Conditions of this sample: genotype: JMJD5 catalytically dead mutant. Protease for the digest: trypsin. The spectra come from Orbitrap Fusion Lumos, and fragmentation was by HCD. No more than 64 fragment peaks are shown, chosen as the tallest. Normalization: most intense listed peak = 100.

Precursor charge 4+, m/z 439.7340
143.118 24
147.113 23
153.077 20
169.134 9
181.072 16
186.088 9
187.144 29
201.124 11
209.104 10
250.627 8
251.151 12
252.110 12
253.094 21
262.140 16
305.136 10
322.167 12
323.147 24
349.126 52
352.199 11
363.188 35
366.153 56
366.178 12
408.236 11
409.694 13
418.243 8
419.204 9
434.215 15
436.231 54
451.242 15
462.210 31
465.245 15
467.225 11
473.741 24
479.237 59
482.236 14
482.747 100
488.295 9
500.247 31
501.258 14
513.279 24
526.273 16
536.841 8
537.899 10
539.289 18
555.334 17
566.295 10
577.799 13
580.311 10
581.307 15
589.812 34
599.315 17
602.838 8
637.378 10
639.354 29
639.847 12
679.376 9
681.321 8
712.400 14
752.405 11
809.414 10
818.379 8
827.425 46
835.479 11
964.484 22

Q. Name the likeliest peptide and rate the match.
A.
#1 [Carbamyl]-HANIVTLHDIVHTDK - 85%

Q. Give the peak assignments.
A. 147.113 is y1; 153.077 is a1; 181.072 is b1; 186.088 is int. AN; 201.124 is int. VT; 250.627 is y4++; 251.151 is int. LH; 252.110 is b2; 253.094 is int. HD; 262.140 is y2; 322.167 is y8+++; 349.126 is b3-NH3; 352.199 is int. TLH; 363.188 is y3; 366.153 is b3; 366.178 is int. LHD; 451.242 is a4; 462.210 is b4-NH3; 465.245 is int. HDIV; 467.225 is int. TLHD; 473.741 is y8-H2O++; 479.237 is b4; 482.236 is y4-H2O; 482.747 is y8++; 500.247 is y4; 539.289 is y9++; 581.307 is y5-H2O; 589.812 is y10++; 599.315 is y5; 712.400 is y6; 809.414 is y7-H2O; 827.425 is y7; 964.484 is y8

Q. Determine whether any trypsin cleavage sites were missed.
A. Count: 0.

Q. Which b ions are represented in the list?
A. b1, b2, b3 and b4.

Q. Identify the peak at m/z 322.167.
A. What appears at m/z 322.167 is y8+++, namely the last 8 residues (HDIVHTDK), charge 3+.